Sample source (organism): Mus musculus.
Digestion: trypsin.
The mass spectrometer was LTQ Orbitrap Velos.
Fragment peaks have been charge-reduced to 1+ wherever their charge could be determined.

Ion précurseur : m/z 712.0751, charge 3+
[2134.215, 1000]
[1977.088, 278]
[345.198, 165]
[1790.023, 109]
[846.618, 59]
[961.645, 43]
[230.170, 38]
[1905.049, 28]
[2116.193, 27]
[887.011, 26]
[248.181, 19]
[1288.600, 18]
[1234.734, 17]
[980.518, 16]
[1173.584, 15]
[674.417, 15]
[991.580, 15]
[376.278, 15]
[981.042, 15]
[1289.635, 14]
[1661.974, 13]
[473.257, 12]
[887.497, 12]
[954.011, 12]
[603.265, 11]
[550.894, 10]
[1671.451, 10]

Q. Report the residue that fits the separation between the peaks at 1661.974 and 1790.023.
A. Subtraction gives 128.049, which matches the residue mass of glutamine (Q) (128.059).

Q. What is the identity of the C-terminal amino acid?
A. K, that is, lysine.

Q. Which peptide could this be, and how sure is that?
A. (+229.16)-N(+0.98)QWQLSADDLK(+229.16)K(+229.16) 99%

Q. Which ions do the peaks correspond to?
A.
2134.22	precursor
345.20	b1
1790.02	y11
846.62	y3
961.65	y4
230.17	whole tag
887.01	y11-NH3^2
1288.60	b9
1234.73	y7
1173.58	b8
674.42	y8^2
376.28	y1
1661.97	y10
473.26	b2

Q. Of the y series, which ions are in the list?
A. y1, y3, y4, y7, y8, y10 and y11.

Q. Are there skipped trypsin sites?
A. 1, after K11.